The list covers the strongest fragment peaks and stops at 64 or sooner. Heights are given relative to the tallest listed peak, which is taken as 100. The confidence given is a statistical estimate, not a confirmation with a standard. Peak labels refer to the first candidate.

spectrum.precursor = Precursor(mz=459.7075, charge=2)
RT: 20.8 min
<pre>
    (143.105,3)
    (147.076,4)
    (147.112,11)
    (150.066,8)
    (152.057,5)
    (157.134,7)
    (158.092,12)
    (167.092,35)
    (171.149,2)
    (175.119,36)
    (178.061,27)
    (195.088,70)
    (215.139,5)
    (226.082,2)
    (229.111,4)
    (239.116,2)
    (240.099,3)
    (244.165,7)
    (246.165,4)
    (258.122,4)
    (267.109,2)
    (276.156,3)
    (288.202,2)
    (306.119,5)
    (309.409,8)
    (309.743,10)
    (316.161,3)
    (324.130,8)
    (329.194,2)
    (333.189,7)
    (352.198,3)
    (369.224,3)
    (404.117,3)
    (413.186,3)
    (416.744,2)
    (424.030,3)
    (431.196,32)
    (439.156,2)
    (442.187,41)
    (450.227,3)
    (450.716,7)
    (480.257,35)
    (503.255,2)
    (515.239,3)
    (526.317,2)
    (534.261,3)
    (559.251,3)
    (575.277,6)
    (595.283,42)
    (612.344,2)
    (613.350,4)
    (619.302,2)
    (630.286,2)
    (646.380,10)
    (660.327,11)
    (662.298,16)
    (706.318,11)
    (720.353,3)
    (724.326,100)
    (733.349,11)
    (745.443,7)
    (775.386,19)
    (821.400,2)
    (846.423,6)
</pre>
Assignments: 175.12 y1+; 333.19 y3+; 480.26 y4+; 595.28 y5+; 724.33 y6+; 431.20 y7++; 195.09 b2+; 324.13 b3+; 439.16 b4+; 158.09 y1-NH3+; 316.16 y3-NH3+; 706.32 y6-H2O+; 306.12 b3-H2O+; 167.09 a2+; 239.12 internal HE-CO; 267.11 internal HE
Likeliest peptide: GHEDFSAR, 0.99
Elemental formula: C38H55N13O14
Monoisotopic mass: 917.3991 Da
Order not shown by the fragments: S6-A7

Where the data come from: The sample was prepared from Arabidopsis thaliana. Cleavage enzyme: trypsin.